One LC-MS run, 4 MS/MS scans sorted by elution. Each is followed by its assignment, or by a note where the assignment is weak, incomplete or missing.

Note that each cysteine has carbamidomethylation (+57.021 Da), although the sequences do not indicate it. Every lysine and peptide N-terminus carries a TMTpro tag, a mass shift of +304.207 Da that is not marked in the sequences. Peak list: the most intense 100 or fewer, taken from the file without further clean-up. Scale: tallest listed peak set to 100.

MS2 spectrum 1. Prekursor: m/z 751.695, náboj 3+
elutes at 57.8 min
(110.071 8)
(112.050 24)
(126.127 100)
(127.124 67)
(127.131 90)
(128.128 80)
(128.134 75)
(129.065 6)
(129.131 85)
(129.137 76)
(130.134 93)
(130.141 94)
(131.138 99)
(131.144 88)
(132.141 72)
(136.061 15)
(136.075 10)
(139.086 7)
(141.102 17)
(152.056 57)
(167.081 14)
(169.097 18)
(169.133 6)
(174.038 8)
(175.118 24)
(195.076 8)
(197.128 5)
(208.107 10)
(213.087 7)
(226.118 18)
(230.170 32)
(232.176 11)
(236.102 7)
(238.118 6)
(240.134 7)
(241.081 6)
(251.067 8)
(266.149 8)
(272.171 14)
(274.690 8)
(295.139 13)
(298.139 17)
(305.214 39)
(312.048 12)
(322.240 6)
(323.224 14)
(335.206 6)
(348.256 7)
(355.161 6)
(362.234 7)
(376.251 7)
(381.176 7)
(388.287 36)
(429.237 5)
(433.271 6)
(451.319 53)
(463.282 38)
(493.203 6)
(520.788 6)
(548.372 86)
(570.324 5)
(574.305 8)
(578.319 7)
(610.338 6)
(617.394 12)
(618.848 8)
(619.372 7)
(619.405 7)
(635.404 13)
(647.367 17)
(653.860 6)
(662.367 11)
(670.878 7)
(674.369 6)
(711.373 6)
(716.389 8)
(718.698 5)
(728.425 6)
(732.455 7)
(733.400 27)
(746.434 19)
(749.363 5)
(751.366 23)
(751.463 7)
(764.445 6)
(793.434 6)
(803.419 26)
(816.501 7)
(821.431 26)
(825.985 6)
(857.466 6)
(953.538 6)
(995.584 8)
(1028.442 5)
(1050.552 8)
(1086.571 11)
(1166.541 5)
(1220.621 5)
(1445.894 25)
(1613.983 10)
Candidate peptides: {"GTPSSS[Phospho]PVS[Phospho]PQESPK": "50%", "GTPSSSPVS[Phospho]PQES[Phospho]PK": "35%", "GTPSS[Phospho]SPVS[Phospho]PQESPK": "10%"}
Neutral mass: 2252.063 Da
Assigned peaks, assuming the first:
- y1, 451.319
- y2, 548.372
- y2++, 274.690
- y3, 635.404
- y4, 764.445
- b1, 362.234
- b2, 463.282
- b4, 647.367
- y3-H2O, 617.394
- y4-H2O, 746.434
- b5-H2O, 716.389
- b6-H3PO4, 803.419
- b9-H3PO4, 1166.541
- a4, 619.372
- PQE internal, 355.161
- intact tag, 305.214
- reporter ion, 126.127
- reporter ion, 127.124
- reporter ion, 127.131
- reporter ion, 128.128
- reporter ion, 128.134
- reporter ion, 129.131
- reporter ion, 129.137
- reporter ion, 130.134
- reporter ion, 130.141
- reporter ion, 131.138
- reporter ion, 131.144
- reporter ion, 132.141

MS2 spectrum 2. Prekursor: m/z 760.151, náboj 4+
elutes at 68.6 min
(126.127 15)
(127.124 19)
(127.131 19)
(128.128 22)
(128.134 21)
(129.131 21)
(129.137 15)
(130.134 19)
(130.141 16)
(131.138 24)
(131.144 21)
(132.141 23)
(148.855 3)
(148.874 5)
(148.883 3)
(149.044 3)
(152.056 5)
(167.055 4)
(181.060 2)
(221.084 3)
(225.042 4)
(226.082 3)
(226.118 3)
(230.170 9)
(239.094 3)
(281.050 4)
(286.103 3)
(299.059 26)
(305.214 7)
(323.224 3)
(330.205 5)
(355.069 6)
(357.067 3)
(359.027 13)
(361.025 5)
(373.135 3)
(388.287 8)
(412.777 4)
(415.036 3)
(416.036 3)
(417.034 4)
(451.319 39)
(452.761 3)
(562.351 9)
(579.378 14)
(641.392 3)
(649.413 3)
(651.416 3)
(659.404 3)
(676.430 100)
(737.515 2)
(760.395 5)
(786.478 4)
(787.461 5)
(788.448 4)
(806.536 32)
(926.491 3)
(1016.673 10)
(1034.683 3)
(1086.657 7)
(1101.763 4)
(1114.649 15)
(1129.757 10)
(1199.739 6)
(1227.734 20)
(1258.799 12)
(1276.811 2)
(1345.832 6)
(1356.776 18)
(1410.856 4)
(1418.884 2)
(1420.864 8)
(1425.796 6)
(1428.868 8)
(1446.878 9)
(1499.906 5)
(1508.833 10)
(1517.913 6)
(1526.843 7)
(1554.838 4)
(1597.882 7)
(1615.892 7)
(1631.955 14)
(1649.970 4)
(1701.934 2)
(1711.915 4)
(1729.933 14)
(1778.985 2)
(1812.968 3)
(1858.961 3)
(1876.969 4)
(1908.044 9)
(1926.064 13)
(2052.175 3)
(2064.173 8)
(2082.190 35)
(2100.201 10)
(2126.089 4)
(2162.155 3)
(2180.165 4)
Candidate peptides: {"KS[Phospho]PLIESTANM[Oxidation]ENNQPQK": "99%"}
Neutral mass: 3036.575 Da
Residues the ladder does not order: P3-L4, S7-A9, E12-Q15
Assigned peaks:
- y1, 451.319
- y2, 579.378
- y3, 676.430
- b1, 737.515
- b2++, 452.761
- b4, 1114.649
- b5, 1227.734
- b6, 1356.776
- b9, 1615.892
- b10, 1729.933
- b11, 1876.969
- y2-NH3, 562.351
- y3-NH3, 659.404
- y3-NH3++, 330.205
- y4-H2O, 786.478
- y4-NH3, 787.461
- b2-H3PO4, 806.536
- b4-H3PO4, 1016.673
- b5-H3PO4, 1129.757
- b6-H3PO4, 1258.799
- b7-H3PO4, 1345.832
- b7-H2O, 1425.796
- b8-H3PO4, 1446.878
- b8-H2O, 1526.843
- b9-H3PO4, 1517.913
- b9-H2O, 1597.882
- b10-H3PO4, 1631.955
- b10-H2O, 1711.915
- b11-H3PO4, 1778.985
- b11-CH4SO, 1812.968
- b11-H2O, 1858.961
- b12-H3PO4, 1908.044
- a4, 1086.657
- a5, 1199.739
- a10, 1701.934
- QP internal, 226.118
- intact tag, 305.214
- reporter ion, 126.127
- reporter ion, 127.124
- reporter ion, 127.131
- reporter ion, 128.128
- reporter ion, 128.134
- reporter ion, 129.131
- reporter ion, 129.137
- reporter ion, 130.134
- reporter ion, 130.141
- reporter ion, 131.138
- reporter ion, 131.144
- reporter ion, 132.141

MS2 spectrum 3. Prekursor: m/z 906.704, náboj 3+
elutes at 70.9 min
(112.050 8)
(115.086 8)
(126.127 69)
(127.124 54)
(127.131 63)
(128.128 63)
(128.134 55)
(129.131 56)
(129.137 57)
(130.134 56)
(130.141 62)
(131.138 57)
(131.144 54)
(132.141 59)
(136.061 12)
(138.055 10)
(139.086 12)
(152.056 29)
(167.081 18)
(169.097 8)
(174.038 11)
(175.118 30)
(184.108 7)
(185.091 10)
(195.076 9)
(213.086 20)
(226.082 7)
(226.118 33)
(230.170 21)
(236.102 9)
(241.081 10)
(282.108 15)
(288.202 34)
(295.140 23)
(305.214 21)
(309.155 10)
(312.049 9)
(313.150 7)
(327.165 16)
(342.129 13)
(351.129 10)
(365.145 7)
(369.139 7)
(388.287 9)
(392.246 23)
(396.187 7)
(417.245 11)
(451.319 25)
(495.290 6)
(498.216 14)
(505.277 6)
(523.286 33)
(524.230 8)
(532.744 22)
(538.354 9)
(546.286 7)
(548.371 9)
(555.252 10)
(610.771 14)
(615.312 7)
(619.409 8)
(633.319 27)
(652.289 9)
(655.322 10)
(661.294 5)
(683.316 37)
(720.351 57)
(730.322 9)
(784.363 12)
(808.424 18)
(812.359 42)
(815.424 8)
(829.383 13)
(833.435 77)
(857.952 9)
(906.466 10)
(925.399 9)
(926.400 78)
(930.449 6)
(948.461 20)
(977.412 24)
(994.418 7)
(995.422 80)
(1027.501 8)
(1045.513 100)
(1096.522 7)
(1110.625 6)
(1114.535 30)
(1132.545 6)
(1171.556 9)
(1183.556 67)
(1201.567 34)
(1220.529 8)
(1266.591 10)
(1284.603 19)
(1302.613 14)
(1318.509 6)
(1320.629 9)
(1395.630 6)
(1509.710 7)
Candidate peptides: {"SMCENS[Phospho]PQTSS[Phospho]PDLSSEELR": "75%", "SMCENS[Phospho]PQTS[Phospho]SPDLSSEELR": "20%"}
Neutral mass: 2717.090 Da
Assigned peaks, assuming the first:
- y1, 175.118
- y2, 288.202
- y3, 417.245
- y4, 546.286
- y5, 633.319
- y6, 720.351
- y7, 833.435
- y8, 948.461
- y9, 1045.513
- b1, 392.246
- b2, 523.286
- b3, 683.316
- b4, 812.359
- b5, 926.400
- b8, 1318.509
- y5-H2O, 615.312
- y7-H2O, 815.424
- y8-H2O, 930.449
- y9-H2O, 1027.501
- y10-H3PO4, 1114.535
- y11-H3PO4, 1201.567
- y12-H3PO4, 1302.613
- b2-H2O, 505.277
- b6-H3PO4, 995.422
- b8-H3PO4, 1220.529
- a2, 495.290
- a3, 655.322
- a4, 784.363
- PD-CO internal, 185.091
- PD internal, 213.086
- PQ internal, 226.118
- PQT-H2O internal, 309.155
- PQT internal, 327.165
- intact tag, 305.214
- reporter ion, 126.127
- reporter ion, 127.124
- reporter ion, 127.131
- reporter ion, 128.128
- reporter ion, 128.134
- reporter ion, 129.131
- reporter ion, 129.137
- reporter ion, 130.134
- reporter ion, 130.141
- reporter ion, 131.138
- reporter ion, 131.144
- reporter ion, 132.141

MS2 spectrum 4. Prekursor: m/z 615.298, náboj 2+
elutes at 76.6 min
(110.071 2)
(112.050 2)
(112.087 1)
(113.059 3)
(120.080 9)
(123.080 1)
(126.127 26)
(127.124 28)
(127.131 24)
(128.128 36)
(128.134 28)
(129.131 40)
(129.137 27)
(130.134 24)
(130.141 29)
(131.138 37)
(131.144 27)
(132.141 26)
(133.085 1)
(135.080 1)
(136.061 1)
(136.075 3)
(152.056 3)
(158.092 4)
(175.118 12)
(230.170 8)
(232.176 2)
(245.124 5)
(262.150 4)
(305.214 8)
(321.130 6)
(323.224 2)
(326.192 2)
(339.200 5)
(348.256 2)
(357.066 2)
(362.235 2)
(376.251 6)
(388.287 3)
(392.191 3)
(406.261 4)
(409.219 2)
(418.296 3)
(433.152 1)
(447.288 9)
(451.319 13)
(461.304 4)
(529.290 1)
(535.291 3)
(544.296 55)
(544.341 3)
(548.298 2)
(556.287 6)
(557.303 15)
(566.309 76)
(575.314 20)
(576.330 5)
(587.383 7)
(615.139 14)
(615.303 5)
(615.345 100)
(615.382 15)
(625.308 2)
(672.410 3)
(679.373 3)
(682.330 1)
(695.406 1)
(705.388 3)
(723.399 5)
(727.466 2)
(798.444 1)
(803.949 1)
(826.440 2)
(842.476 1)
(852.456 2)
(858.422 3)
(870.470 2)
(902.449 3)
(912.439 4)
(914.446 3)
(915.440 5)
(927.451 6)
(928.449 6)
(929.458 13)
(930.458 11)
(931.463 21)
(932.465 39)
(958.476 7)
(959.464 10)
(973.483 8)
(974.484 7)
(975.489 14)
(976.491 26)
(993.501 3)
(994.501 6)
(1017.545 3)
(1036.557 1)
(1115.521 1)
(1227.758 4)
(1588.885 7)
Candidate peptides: {"TTS[Phospho]FFSR": "98%"}
Neutral mass: 1228.581 Da
Residues the ladder does not order: T2-S3
Assigned peaks:
- y1, 175.118
- y2, 262.150
- y3, 409.219
- y4, 556.287
- b1, 406.261
- y1-NH3, 158.092
- y2-NH3, 245.124
- y3-NH3, 392.191
- y5-H3PO4, 625.308
- b3-H3PO4, 576.330
- b4-H3PO4, 723.399
- b5-H3PO4, 870.470
- prec-H3PO4++, 566.309
- imm. R-NH3, 112.087
- imm. F, 120.080
- intact tag, 305.214
- reporter ion, 126.127
- reporter ion, 127.124
- reporter ion, 127.131
- reporter ion, 128.128
- reporter ion, 128.134
- reporter ion, 129.131
- reporter ion, 129.137
- reporter ion, 130.134
- reporter ion, 130.141
- reporter ion, 131.138
- reporter ion, 131.144
- reporter ion, 132.141

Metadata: The origin of the sample is Mus musculus. Sample details: material: chondrocytes; extract: phosphopeptide enriched (Fe-NTA); fraction: 01. Cleaved with trypsin. What were the spectra measured on? Orbitrap Fusion Lumos.